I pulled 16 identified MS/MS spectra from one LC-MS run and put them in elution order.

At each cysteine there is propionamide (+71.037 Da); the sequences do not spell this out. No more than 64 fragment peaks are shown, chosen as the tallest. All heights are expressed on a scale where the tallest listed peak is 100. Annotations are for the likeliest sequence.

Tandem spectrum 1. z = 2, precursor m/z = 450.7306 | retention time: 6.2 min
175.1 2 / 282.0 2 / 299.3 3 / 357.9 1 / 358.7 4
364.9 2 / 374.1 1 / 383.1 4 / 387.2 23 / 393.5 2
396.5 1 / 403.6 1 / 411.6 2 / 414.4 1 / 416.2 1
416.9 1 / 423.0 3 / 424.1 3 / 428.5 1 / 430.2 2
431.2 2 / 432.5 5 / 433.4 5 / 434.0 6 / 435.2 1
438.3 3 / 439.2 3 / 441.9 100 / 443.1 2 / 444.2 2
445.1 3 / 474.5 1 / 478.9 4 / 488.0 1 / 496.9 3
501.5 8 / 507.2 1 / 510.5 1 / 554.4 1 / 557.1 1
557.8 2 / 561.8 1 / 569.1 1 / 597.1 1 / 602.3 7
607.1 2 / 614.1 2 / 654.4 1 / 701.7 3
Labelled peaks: 387.2 y3; 501.5 y4; 602.3 y5; 299.3 b3; 441.9 precursor-H2O^2
Best candidate: QAVTNPDR
Confidence: high
Calculated mass: 899.4461 Da; Error: +0.6 ppm

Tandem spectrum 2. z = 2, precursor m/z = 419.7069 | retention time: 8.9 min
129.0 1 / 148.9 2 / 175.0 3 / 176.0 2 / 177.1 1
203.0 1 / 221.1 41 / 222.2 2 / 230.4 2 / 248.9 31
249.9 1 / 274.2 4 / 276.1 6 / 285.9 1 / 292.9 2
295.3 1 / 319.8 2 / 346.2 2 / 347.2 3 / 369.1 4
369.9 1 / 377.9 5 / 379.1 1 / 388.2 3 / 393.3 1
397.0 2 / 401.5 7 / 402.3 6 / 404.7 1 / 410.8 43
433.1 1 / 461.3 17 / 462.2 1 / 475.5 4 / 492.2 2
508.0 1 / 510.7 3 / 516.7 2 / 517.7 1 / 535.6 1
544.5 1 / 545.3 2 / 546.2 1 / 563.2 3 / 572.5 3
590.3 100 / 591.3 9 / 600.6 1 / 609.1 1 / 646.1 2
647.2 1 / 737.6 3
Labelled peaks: 175.0 y1; 276.1 y2; 347.2 y3; 461.3 y4; 590.3 y5; 369.1 y6^2; 248.9 b2; 563.2 b5; 646.1 b6-H2O; 221.1 a2; 410.8 precursor-H2O^2; 462.2 y4 M+1; 591.3 y5 M+1
Best candidate: TFENATR
Confidence: high
Calculated mass: 837.3981 Da; Error: +1.4 ppm

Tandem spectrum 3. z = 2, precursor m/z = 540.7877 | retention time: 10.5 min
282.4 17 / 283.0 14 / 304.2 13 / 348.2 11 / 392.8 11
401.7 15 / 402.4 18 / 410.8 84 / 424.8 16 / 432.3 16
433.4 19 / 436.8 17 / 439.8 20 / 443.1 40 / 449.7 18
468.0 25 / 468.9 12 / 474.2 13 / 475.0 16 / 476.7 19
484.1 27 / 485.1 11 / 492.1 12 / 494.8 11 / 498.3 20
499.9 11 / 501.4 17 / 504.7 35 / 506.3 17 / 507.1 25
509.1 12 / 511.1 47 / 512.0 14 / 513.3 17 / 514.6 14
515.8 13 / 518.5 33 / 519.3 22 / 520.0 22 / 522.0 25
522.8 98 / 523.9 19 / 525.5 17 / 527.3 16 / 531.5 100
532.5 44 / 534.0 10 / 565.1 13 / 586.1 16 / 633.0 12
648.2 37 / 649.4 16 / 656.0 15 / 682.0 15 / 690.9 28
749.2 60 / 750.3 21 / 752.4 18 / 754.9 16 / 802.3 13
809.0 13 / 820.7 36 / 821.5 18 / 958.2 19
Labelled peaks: 432.3 y3; 648.2 y5; 749.2 y6; 820.7 y7; 410.8 y7^2; 433.4 b4; 304.2 y2 or a3; 531.5 precursor-H2O^2; 750.3 y6 M+1; 821.5 y7 M+1
Best candidate: IFATTDKER
Confidence: high
Calculated mass: 1079.5611 Da; Error: -0.3 ppm

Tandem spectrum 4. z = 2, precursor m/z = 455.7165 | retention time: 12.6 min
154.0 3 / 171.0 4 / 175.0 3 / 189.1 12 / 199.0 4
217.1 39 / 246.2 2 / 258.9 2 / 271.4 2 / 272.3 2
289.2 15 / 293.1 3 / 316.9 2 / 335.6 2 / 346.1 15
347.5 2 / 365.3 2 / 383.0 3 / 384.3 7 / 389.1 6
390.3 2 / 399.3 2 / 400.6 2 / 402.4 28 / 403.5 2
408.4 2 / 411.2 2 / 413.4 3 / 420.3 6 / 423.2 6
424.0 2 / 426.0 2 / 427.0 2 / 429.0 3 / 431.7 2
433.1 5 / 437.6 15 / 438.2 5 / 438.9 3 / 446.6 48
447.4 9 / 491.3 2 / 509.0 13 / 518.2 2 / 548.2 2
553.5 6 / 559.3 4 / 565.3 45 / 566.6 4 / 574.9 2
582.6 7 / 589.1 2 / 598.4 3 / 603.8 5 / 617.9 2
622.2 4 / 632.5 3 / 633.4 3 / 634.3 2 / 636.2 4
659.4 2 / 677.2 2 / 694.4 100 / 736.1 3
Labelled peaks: 175.0 y1; 289.2 y2; 402.4 y3; 565.3 y4; 694.4 y5; 217.1 b2; 346.1 b3; 509.0 b4; 622.2 b5; 384.3 y3-H2O; 199.0 b2-H2O; 189.1 a2; 446.6 precursor-H2O^2; 403.5 y3 M+1
Best candidate: SEEYINR
Confidence: high
Calculated mass: 909.4192 Da; Error: -0.8 ppm

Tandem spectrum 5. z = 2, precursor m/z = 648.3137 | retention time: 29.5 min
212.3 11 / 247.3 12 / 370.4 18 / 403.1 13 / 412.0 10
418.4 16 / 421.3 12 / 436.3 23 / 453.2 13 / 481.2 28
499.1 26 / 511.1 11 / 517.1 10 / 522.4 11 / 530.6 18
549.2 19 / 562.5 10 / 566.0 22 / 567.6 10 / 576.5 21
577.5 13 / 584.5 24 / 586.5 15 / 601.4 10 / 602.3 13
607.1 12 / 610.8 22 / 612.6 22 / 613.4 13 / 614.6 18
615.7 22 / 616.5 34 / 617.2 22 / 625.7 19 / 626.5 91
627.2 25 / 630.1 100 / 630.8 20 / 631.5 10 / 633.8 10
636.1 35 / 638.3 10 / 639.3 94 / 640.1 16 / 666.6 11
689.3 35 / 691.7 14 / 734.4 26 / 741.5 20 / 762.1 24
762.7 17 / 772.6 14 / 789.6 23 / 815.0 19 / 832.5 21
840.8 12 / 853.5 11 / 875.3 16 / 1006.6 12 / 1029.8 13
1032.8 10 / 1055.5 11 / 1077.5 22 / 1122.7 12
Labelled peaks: 875.3 y9; 1077.5 y11; 734.4 b7; 403.1 b4-H2O; 639.3 precursor-H2O^2
Best candidate: M[Oxidation]ADSIAESTGAVK
Confidence: fairly high
Calculated mass: 1294.6075 Da; Error: +4.1 ppm

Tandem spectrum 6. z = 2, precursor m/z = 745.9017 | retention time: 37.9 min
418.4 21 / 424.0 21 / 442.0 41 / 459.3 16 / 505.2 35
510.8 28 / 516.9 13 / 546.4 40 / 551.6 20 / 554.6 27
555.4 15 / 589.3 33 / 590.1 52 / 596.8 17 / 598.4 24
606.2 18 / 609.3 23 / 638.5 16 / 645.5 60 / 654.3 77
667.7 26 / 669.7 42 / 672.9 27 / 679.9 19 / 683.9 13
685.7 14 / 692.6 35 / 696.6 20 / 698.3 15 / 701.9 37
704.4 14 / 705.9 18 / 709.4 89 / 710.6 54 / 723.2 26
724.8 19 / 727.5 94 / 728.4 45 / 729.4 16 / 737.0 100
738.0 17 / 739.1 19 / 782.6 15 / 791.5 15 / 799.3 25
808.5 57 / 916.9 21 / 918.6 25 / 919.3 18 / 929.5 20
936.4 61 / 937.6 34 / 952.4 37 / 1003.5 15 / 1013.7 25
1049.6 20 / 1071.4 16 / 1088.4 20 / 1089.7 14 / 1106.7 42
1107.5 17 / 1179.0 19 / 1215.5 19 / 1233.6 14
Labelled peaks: 546.4 y4; 709.4 y5; 808.5 y6; 936.4 y7; 1049.6 y8; 1106.7 y9; 589.3 y10^2; 782.6 b8; 737.0 precursor-H2O^2; 1107.5 y9 M+1
Best candidate: AIEAGIQVYNREK
Confidence: high
Calculated mass: 1489.7889 Da; Error: -0.0 ppm

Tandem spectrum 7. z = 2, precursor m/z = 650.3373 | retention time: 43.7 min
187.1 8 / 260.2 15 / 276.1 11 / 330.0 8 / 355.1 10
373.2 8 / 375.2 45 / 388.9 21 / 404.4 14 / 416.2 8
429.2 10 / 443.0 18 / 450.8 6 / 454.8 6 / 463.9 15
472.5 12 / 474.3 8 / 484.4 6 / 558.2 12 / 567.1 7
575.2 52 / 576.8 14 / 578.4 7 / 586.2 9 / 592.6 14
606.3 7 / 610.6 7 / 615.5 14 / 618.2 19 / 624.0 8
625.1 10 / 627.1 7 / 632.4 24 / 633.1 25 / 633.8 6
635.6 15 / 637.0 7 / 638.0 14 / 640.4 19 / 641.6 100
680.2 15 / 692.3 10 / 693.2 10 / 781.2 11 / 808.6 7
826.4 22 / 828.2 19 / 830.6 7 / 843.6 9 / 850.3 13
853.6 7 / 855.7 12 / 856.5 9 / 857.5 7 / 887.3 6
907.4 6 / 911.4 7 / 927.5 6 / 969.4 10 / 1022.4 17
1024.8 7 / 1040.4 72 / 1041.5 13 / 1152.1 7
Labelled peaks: 260.2 y2; 375.2 y3; 826.4 y7; 927.5 y8; 187.1 b2; 373.2 b3; 474.3 b4; 1040.4 b9; 355.1 b3-H2O; 907.4 b8-H2O; 1022.4 b9-H2O; 641.6 precursor-H2O^2; 1041.5 b9 M+1
Best candidate: EGWTPKEPDIK
Confidence: high
Calculated mass: 1298.6507 Da; Error: +7.2 ppm

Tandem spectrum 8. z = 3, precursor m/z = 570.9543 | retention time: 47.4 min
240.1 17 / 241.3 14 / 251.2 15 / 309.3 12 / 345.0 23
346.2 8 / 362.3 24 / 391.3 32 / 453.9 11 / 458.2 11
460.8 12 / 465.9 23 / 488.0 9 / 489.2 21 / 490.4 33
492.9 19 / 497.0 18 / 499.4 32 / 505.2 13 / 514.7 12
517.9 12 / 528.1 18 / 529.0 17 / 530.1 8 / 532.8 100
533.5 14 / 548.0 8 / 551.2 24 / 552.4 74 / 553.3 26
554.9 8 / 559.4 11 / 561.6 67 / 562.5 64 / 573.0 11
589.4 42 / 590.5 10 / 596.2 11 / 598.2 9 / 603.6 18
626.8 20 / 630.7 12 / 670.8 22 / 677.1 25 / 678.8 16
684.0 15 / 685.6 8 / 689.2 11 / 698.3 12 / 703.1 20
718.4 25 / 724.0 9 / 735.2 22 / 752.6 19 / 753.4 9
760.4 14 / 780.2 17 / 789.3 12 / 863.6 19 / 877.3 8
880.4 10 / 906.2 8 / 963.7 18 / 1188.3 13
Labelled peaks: 391.3 y3; 490.4 y4; 589.4 y5; 718.4 y6; 684.0 y11^2; 499.4 y12^3; 532.8 y13^3; 880.4 b7; 561.6 b9^2; 590.5 y5 M+1
Best candidate: DTKDYEKLEVVTDR
Confidence: high
Calculated mass: 1709.8472 Da; Error: -3.6 ppm

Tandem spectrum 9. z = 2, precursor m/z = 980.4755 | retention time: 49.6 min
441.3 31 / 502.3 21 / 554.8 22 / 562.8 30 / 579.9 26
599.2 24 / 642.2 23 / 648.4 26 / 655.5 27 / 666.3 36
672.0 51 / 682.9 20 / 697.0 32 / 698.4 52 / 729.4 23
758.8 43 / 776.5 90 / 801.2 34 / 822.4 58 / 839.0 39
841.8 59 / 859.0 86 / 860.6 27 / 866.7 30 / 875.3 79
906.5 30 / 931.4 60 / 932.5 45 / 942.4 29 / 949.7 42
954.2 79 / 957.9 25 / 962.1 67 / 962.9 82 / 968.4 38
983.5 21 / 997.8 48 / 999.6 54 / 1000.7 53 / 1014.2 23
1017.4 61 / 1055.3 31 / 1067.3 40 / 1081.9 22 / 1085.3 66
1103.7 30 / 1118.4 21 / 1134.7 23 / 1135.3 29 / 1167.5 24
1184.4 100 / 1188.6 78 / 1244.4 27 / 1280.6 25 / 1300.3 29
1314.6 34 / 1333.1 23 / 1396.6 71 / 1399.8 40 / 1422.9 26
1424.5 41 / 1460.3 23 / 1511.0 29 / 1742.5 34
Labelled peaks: 648.4 y6; 776.5 y7; 875.3 y8; 1103.7 y10; 729.4 b6; 1085.3 b9; 1184.4 b10; 1067.3 b9-H2O; 1167.5 b10-NH3
Best candidate: LEQEQTQEVVQETEAAK
Confidence: high
Calculated mass: 1958.9433 Da; Error: -3.5 ppm

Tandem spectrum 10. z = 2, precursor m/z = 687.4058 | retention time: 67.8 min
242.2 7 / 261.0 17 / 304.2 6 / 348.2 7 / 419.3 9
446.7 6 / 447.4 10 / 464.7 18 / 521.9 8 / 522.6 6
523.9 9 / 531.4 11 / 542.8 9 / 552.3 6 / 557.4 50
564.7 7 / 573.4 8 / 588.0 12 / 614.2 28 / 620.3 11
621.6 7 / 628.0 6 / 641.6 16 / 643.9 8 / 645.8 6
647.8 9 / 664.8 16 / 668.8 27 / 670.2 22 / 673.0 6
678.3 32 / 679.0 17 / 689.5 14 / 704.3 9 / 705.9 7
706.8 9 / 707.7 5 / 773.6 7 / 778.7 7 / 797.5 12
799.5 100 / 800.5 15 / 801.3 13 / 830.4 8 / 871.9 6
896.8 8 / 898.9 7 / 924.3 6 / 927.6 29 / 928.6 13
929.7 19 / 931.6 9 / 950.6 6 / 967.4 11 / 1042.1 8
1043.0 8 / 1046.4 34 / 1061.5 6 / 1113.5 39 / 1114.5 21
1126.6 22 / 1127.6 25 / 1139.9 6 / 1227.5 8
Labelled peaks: 573.4 y5; 799.5 y7; 927.6 y8; 521.9 y9^2; 1113.5 y10; 557.4 y10^2; 261.0 b2; 1126.6 b10; 1227.5 b11; 304.2 a3; 419.3 a4; 614.2 y11^2 or b11^2; 678.3 precursor-H2O^2; 800.5 y7 M+1; 928.6 y8 M+1; 1114.5 y10 M+1
Best candidate: FLADKPELLVTK
Confidence: high
Calculated mass: 1372.7966 Da; Error: +0.3 ppm

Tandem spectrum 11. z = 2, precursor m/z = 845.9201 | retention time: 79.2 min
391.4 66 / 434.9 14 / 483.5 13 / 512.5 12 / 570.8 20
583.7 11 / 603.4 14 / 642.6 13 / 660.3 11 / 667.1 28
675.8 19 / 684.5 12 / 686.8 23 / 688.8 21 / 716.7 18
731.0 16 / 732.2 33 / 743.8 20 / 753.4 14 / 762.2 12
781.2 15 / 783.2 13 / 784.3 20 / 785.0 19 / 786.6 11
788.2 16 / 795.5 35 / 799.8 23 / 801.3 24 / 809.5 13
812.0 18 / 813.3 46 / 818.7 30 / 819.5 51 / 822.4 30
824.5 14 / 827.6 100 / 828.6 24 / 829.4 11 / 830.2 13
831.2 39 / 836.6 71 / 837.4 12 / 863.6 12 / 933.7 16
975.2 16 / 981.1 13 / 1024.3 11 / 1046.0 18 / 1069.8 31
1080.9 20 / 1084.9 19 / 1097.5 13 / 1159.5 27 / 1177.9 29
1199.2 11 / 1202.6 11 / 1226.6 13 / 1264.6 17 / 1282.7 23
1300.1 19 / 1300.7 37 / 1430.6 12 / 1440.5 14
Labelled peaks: 391.4 y3; 603.4 y5; 716.7 y6; 1159.5 y11; 660.3 b7; 1300.7 b13; 1282.7 b13-H2O; 836.6 precursor-H2O^2
Best candidate: EALAM[Oxidation]GADEAILVTDR
Confidence: fairly high
Calculated mass: 1689.8244 Da; Error: +0.8 ppm

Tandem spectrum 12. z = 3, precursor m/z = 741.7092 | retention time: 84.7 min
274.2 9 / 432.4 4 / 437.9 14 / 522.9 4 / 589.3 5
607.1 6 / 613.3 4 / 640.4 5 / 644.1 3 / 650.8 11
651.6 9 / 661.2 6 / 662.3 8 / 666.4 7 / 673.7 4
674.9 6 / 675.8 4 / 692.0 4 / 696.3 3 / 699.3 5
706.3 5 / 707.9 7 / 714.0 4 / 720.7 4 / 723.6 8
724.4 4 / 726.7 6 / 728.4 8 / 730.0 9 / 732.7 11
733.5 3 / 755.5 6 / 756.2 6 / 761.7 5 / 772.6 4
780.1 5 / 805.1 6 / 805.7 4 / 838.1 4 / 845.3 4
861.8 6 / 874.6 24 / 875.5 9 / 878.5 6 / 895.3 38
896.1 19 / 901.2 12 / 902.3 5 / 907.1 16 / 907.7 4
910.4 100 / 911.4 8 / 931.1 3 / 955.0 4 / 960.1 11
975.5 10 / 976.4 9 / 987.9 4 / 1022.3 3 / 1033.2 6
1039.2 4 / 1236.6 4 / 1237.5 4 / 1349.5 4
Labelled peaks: 662.3 y5; 874.6 y7; 437.9 y7^2; 522.9 y9^2; 755.5 y14^2; 805.1 y15^2; 861.8 y16^2; 910.4 y17^2; 975.5 y18^2; 650.8 y18^3; 1033.2 y19^2; 274.2 b3; 1236.6 b13; 1039.2 b20^2; 901.2 y17-H2O^2; 696.3 b7-H2O; 875.5 y7 M+1; 1237.5 b13 M+1
Best candidate: TGDMPLVLHGGTGIPDEMVRK
Confidence: high
Calculated mass: 2222.1188 Da; Error: -5.8 ppm

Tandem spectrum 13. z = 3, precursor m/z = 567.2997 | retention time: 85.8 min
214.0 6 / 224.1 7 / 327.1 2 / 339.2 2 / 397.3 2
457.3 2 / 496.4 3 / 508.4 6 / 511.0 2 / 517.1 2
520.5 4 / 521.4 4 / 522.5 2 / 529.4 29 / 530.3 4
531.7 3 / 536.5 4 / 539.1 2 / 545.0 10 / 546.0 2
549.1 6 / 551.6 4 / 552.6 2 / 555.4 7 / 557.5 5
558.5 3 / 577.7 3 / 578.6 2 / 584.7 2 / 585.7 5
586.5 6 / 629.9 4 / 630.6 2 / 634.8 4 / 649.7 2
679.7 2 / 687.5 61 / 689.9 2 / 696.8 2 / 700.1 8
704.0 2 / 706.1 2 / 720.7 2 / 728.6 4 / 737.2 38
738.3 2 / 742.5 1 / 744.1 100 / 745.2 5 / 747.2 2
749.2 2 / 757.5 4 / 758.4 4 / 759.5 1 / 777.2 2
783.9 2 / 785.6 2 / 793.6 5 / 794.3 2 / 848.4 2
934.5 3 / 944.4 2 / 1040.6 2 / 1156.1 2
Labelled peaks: 944.4 y9; 508.4 y10^2; 629.9 y12^2; 687.5 y13^2; 744.1 y14^2; 793.6 y15^2; 529.4 y15^3; 214.0 b3; 327.1 b4
Best candidate: GGVIDNEALADALKEGK
Confidence: high
Calculated mass: 1698.8788 Da; Error: -0.9 ppm

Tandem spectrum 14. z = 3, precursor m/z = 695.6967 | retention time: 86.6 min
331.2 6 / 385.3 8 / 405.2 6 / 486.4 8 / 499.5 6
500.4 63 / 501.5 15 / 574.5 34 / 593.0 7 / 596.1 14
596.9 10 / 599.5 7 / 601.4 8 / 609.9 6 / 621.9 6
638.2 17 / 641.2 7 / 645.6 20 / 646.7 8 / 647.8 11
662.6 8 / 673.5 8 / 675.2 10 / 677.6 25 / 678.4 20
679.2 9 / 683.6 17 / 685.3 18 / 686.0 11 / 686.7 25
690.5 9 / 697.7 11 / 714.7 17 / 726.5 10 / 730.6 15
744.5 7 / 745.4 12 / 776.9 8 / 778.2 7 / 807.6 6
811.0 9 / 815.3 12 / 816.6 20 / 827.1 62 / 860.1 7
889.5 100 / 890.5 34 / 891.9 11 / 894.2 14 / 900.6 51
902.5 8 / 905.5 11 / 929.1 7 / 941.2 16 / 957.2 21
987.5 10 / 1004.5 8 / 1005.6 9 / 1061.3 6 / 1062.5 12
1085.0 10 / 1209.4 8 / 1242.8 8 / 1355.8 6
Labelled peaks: 673.5 y6; 745.4 y13^2; 827.1 y14^2; 900.6 y15^2; 957.2 y16^2; 638.2 y16^3; 596.1 b5; 621.9 b10^2; 697.7 b12-H2O^2; 811.0 b14-H2O^2; 405.2 a4
Best candidate: ATLFYDKDCNLGLLDGKK
Confidence: fairly high
Calculated mass: 2084.0612 Da; Error: +3.4 ppm

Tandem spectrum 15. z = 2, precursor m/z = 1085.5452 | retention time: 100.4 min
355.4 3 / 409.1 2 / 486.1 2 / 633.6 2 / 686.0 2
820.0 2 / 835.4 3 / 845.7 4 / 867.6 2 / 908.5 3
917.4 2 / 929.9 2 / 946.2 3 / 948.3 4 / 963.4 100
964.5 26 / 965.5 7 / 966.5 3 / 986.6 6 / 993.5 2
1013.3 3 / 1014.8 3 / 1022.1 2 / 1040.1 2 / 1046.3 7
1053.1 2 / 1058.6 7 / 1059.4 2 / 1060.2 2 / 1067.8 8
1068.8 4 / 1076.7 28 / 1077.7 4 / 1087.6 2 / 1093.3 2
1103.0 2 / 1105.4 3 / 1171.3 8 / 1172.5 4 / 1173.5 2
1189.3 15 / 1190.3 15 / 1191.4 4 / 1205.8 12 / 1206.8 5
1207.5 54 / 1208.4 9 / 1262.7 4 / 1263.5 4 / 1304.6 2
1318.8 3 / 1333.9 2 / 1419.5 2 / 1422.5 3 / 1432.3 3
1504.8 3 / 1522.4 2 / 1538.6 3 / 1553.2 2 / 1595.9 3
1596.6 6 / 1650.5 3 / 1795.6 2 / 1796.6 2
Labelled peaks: 963.4 y9; 1205.8 y11; 1318.8 y12; 1595.9 y14; 1207.5 b11; 1304.6 b12; 1058.6 y10-H2O; 835.4 b8-NH3; 948.3 b9-NH3; 964.5 y9 M+1; 1206.8 y11 M+1; 1208.4 b11 M+1
Best candidate: SGSTEIYNLEIPGGQYSNLK
Confidence: fairly high
Calculated mass: 2169.0590 Da; Error: +7.8 ppm

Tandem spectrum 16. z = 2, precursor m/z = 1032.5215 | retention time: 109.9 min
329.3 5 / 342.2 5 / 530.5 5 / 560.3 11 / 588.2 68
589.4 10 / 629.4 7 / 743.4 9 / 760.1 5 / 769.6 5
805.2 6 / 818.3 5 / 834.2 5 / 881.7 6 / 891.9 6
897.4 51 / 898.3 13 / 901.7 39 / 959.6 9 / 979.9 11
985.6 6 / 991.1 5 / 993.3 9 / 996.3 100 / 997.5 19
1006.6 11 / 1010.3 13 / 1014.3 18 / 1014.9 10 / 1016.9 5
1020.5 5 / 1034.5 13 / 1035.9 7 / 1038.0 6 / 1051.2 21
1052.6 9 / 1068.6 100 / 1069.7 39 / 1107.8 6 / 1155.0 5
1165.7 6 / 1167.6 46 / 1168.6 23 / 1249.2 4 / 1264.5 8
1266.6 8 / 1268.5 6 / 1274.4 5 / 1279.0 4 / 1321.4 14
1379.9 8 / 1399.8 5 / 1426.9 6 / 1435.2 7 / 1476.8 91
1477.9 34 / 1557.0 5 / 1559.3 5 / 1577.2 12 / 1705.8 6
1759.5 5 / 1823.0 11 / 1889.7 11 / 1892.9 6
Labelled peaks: 629.4 y5; 743.4 y6; 1068.6 y9; 1167.6 y10; 1266.6 y11; 1379.9 y12; 1476.8 y13; 901.7 y16^2; 588.2 b5; 897.4 b8; 996.3 b9; 1321.4 b12; 1889.7 b17; 342.2 b3-H2O; 560.3 a5; 898.3 b8 M+1; 997.5 b9 M+1; 1069.7 y9 M+1; 1168.6 y10 M+1; 1477.9 y13 M+1
Best candidate: M[Oxidation]DPEVPLVVPEVNPEDLR
Confidence: high
Calculated mass: 2063.0245 Da; Error: +1.9 ppm

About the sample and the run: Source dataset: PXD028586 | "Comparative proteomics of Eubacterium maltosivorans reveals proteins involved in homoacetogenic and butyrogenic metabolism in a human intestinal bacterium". The sample derives from Eubacterium maltosivorans. Eubacterium maltosivorans, a human intestinal acetogen, was grown on lactate plus acetate, on H2/CO2, or on glucose to find proteins involved in lactate use and in the Wood-Ljungdahl pathway. Cell proteomes from each growth condition (three biological replicates each) were compared. Conditions of this sample: material: cells; time: late exponential phase. The proteins underwent trypsin digestion. Measured on LTQ Orbitrap (CID). Fragment masses are of low resolution, good to about 0.5 m/z.